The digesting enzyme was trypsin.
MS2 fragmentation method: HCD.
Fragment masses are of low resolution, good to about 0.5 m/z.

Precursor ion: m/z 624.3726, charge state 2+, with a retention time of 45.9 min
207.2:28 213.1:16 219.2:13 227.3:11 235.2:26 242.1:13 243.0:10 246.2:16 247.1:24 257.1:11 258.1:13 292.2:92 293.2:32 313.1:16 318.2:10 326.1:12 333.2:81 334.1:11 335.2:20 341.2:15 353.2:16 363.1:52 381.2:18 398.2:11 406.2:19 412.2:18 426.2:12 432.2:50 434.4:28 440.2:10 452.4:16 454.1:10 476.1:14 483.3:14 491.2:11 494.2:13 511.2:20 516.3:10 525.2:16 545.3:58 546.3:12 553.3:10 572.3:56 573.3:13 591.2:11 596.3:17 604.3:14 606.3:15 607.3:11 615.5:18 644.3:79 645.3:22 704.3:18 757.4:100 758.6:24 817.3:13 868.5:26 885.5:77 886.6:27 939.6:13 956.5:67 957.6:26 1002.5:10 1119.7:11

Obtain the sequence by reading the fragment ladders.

The neutral mass is 1246.731 Da for the 2+ precursor at m/z 624.3726.

y ladder (C-terminus first), start = water + proton (19.018):
y2 246.2: +227.2 = a gap that fits A + R, or K/Q + V, or L/I + N (order open)
y3 333.2: +87.0 = S
y4 432.2: +99.0 = V
y5 545.3: +113.1 = L/I
y6 644.3: +99.0 = V
y7 757.4: +113.1 = L/I
y8 885.5: +128.1 = K/Q
y9 956.5: +71.0 = A
y10 1119.7: +163.2 = Y
Delta mass, final y ion to intact peptide (MH+): 128.0 = a gap that fits K/Q, or A + G (order open)

b series from the N-terminal end, starting value H+ (1.007):
b? 292.2: +291.2 = a gap that fits C(+57.02) + M, or K/Q + Y (order open)
b? 363.1: +70.9 = A
b? 491.2: +128.1 = K/Q
b? 604.3: +113.1 = L/I
b? 1002.5: +398.2 = a gap of unknown composition
What is left from the last b ion to MH+ less water: 227.2 = a gap that fits A + R, or K/Q + V, or L/I + N (order open)

From these steps alone: <128.0>YA(K/Q)LVLVS<227.2>. L stands for leucine or isoleucine, which have the same mass.

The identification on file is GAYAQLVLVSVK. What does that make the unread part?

GA accounts for the 128.0 gap (calc. 128.059).
VK accounts for the 227.2 gap (calc. 227.163).
The whole peptide comes to 1246.729 Da, against 1246.731 measured.

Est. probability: 0.99
Peak labels:
* 246.2 = y2
* 333.2 = y3
* 432.2 = y4
* 545.3 = y5
* 644.3 = y6
* 757.4 = y7
* 885.5 = y8
* 956.5 = y9
* 1119.7 = y10
* 292.2 = b3
* 363.1 = b4
* 491.2 = b5
* 604.3 = b6
* 1002.5 = b10
* 868.5 = y8-NH3
* 939.6 = y9-NH3
* 335.2 = a4
* 615.5 = p-H2O++
* 546.3 = y5 iso1
* 645.3 = y6 iso1
* 758.6 = y7 iso1
* 886.6 = y8 iso1
* 957.6 = y9 iso1